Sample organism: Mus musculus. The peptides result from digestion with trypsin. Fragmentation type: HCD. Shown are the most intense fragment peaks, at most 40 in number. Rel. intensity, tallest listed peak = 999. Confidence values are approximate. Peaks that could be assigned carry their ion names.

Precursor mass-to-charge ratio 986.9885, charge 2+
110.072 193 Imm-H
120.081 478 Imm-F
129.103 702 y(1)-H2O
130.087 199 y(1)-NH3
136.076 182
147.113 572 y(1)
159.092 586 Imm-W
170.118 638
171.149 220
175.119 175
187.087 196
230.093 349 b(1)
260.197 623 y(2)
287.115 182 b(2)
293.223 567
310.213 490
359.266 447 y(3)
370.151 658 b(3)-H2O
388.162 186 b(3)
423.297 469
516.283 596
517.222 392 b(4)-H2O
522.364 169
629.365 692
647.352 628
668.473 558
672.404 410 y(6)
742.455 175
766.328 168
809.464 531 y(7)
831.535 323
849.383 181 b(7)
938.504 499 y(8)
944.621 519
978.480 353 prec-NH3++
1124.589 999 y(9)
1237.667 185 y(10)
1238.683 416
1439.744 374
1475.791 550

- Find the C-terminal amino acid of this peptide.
  Lysine, symbol K.

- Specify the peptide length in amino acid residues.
  The peptide is 16 residues long.

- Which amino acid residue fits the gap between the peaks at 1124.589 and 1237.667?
  Subtraction gives 113.078, which matches the residue mass of leucine or isoleucine (L/I) (113.084).

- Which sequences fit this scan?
  [Carbamyl]-WGTFSNLWEHNQAVIK [highly likely]